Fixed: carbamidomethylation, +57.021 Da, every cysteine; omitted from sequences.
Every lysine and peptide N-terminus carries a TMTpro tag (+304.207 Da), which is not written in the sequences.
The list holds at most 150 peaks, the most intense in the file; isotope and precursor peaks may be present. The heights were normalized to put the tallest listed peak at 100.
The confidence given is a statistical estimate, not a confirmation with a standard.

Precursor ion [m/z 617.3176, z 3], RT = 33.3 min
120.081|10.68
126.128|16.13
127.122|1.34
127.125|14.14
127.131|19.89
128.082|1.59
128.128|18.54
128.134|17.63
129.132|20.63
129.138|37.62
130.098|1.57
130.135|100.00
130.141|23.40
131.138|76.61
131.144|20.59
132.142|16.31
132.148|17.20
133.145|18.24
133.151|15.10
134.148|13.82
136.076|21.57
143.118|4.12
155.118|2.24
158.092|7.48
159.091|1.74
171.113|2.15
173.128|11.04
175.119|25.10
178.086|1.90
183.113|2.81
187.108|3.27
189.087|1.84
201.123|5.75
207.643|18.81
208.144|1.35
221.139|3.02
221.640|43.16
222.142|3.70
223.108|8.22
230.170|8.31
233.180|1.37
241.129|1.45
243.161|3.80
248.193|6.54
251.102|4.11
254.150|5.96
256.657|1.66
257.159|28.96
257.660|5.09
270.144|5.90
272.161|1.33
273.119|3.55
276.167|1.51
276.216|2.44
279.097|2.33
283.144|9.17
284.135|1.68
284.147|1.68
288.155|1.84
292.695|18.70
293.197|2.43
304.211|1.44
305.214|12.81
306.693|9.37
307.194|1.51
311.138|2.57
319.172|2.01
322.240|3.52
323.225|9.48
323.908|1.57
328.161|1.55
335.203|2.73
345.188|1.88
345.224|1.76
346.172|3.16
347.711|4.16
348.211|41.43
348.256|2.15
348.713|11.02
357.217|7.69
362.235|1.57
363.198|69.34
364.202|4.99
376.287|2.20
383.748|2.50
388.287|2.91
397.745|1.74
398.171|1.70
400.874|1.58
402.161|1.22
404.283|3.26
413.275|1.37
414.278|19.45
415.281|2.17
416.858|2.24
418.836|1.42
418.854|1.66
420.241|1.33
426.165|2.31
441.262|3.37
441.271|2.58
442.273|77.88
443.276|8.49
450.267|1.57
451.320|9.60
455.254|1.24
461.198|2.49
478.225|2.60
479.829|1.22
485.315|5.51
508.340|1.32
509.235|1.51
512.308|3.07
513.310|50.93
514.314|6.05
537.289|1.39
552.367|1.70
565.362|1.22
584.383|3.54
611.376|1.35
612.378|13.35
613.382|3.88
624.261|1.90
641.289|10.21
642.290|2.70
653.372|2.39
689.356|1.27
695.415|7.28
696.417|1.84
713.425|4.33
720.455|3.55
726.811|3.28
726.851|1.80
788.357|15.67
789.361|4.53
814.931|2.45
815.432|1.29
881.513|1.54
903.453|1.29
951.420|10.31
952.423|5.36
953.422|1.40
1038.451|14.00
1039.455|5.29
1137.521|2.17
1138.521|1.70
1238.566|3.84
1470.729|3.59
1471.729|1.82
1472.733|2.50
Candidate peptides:
- HAVTVSYFYDSTR	0.99
Formula: C78[13C]7H125N19[15N]2O25
Matched intensity: 86%
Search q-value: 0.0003
Protein: Homer protein homolog 1 (Homer1, Q9Z214)
Residues: 30-42
Neutral mass: 1848.931 Da
Order not shown by the fragments: none
Explained peaks:
- 120.081: immonium F
- 126.128: reporter ion
- 127.122: reporter ion
- 127.125: reporter ion
- 127.131: reporter ion
- 128.128: reporter ion
- 128.134: reporter ion
- 129.132: reporter ion
- 129.138: reporter ion
- 130.135: reporter ion
- 130.141: reporter ion
- 131.138: reporter ion
- 131.144: reporter ion
- 132.142: reporter ion
- 132.148: reporter ion
- 133.145: reporter ion
- 133.151: reporter ion
- 134.148: reporter ion
- 136.076: immonium Y
- 143.118: internal AV-CO
- 158.092: y1-NH3
- 171.113: internal AV
- 173.128: internal VT-CO
- 175.119: y1
- 183.113: internal VT-H2O
- 187.108: internal VS
- 189.087: internal ST
- 201.123: internal VT
- 221.640: b1++
- 222.142: b1++ isotope
- 223.108: internal SY-CO
- 251.102: internal SY
- 254.150: internal AVT-H2O
- 257.159: b2++
- 257.660: b2++ isotope
- 270.144: internal TVS-H2O
- 272.161: internal AVT
- 276.167: y2
- 279.097: internal YD
- 283.144: internal YF-CO
- 284.147: internal YF-CO isotope
- 288.155: internal TVS
- 305.214: tag ion
- 306.693: b3++
- 307.194: b3++ isotope
- 311.138: internal YF
- 345.188: y3-H2O
- 346.172: y3-NH3
- 348.211: b4-H2O++
- 348.713: b4-H2O++ isotope
- 357.217: b4++
- 363.198: y3
- 364.202: y3 isotope
- 397.745: b5-H2O++
- 398.171: internal SYF
- 414.278: a1
- 415.281: a1 isotope
- 426.165: internal FYD
- 441.262: b6-H2O++
- 442.273: b1
- 443.276: b1 isotope
- 450.267: b6++
- 461.198: y4-NH3
- 478.225: y4
- 485.315: a2
- 513.310: b2
- 514.314: b2 isotope
- 584.383: a3
- 612.378: b3
- 613.382: b3 isotope
- 624.261: y5-NH3
- 641.289: y5
- 642.290: y5 isotope
- 695.415: b4-H2O
- 696.417: b4-H2O isotope
- 713.425: b4
- 788.357: y6
- 789.361: y6 isotope
- 881.513: b6-H2O
- 951.420: y7
- 952.423: y7 isotope
- 953.422: y7 2nd isotope
- 1038.451: y8
- 1039.455: y8 isotope
- 1137.521: y9
- 1138.521: y9 isotope
- 1238.566: y10

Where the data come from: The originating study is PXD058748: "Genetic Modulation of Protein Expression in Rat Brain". Biological source: Rattus norvegicus. Digestion enzyme: trypsin. Which instrument and fragmentation? Orbitrap Fusion and HCD.